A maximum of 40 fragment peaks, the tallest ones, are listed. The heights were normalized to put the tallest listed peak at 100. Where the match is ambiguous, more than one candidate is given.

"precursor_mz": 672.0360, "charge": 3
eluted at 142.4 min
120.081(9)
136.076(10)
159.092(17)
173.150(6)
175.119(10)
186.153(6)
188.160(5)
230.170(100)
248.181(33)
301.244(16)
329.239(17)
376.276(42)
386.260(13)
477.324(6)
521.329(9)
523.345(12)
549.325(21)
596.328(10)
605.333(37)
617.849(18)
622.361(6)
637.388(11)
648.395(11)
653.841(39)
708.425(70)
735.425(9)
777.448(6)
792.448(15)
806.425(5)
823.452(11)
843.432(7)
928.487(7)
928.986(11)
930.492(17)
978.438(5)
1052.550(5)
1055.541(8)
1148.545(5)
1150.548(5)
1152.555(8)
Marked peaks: imm. F 120.081, imm. Y 136.076, imm. W 159.092, cleaved tag 230.170, a1 301.244, b1 329.239, y1 376.276, b2 386.260, a3 521.329, y2 523.345, b3 549.325, b9^2 596.328, y3 637.388, b4 648.395, b10^2 653.841, y4 708.425, b5 735.425, b6 792.448, y5-17 806.425, y5 823.452, y13^2 843.432
Top candidate: [TMT6plex]-VGYVSGWGRN[Deamidated]ANFK[TMT6plex], firm, 99%
Cleavages seen: 11 of 13
Source protein: Haptoglobin (HP, P00738)
Position in protein: 278-291

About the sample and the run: The sample under study is from Homo sapiens. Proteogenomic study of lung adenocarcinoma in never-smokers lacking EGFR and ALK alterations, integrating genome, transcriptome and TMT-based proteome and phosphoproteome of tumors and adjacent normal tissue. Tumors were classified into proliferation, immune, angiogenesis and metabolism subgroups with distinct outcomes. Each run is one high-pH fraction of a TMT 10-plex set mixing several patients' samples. The protein sample was treated with trypsin for digestion. Mass spectrometer: Q Exactive. Fragmentation method: HCD.